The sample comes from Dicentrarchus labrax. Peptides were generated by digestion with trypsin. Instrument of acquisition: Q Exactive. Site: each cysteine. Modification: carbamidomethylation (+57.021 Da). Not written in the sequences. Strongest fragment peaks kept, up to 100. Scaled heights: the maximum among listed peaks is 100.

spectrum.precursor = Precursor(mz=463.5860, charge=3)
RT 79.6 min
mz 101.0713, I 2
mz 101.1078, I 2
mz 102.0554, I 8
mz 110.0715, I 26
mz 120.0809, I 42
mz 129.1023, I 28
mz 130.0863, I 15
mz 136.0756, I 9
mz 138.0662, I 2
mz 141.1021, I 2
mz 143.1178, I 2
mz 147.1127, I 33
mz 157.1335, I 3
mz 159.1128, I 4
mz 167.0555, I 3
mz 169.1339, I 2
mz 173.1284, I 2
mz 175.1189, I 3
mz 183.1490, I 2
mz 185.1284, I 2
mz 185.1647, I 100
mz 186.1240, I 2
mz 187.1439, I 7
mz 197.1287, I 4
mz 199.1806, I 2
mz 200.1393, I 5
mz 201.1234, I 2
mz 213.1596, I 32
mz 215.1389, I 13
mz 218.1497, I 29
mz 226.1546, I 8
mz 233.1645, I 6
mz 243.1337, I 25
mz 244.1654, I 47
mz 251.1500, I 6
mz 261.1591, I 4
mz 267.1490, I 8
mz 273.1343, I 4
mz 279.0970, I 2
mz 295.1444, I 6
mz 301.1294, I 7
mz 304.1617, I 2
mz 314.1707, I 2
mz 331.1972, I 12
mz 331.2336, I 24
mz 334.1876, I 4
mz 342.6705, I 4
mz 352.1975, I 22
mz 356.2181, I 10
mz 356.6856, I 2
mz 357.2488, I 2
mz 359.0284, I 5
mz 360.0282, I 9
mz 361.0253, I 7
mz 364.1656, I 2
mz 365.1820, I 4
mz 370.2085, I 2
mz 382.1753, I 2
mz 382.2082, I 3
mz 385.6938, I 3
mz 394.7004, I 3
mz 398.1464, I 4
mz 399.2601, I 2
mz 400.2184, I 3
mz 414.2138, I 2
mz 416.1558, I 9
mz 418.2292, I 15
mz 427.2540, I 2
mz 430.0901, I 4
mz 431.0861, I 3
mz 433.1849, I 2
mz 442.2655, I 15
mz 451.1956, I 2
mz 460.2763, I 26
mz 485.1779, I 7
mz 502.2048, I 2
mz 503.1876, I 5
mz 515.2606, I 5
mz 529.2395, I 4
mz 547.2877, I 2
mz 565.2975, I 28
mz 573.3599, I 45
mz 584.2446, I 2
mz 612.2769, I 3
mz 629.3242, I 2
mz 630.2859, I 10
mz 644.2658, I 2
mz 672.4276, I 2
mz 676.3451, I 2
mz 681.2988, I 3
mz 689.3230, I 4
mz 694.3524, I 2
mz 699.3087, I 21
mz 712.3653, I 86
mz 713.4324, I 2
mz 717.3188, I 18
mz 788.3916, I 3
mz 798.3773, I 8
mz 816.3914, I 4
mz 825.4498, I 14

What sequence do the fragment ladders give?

For precursor m/z 463.5860 and charge 3+: neutral mass 1387.736 Da.

Start at 19.018 (water plus a proton) and follow the y series from the C-terminus:
y1 147.1127: +128.0949 = K
y2 218.1497: +71.0370 = A
y3 331.2336: +113.0839 = L/I
y4 460.2763: +129.0427 = E
y5 573.3599: +113.0836 = L/I
y6 672.4276: +99.0677 = V
What remains between the final y ion and the whole peptide (MH+)? 716.32 = an unassigned stretch

Here is the b series, read from the N-terminus and starting from a proton (1.007):
b2 215.1389: +214.1316 = a gap that may be L/I + T (this step gives no order)
b3 352.1975: +137.0586 = H
b4 515.2606: +163.0631 = Y
b5 630.2859: +115.0253 = D
b6 717.3188: +87.0329 = S
b7 816.3914: +99.0726 = V

What the steps support is {214.1316}HYDSVLELAK; they leave the rest open. Each L may be isoleucine.

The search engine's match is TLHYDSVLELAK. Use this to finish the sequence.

TL weighs 214.132, for the gap of 214.1316.
Whole peptide: calculated 1387.735 Da, measured 1387.736.

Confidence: 99%
Fragment annotation: imm K (101.11); imm E (102.06); imm H (110.07); y1-18 (129.10); y1-17 (130.09); imm Y (136.08); y1 (147.11); a2 (187.14); b2-18 (197.13); y2-18 (200.14); y2-17 (201.12); b2 (215.14); y2 (218.15); internal ELA (314.17); y3 (331.23); b3-18 (334.19); b3 (352.20); internal LEL (356.22); internal LHY (414.21); internal HYD (416.16); internal LELA (427.25); y4-18 (442.27); y4 (460.28); internal HYDS (503.19); b4 (515.26); internal LHYD (529.24); y5 (573.36); b5-18 (612.28); b5 (630.29); y6 (672.43); a6 (689.32); b6-18 (699.31); b6 (717.32); a7 (788.39); b7-18 (798.38); b7 (816.39)
Probable co-eluting peptide: VLFFSSPK (2+, m/z 462.76): b2 (213.16); y2 (244.17); y3 (331.20); y4 (418.23); y5 (565.30); y6 (712.37); y7 (825.45)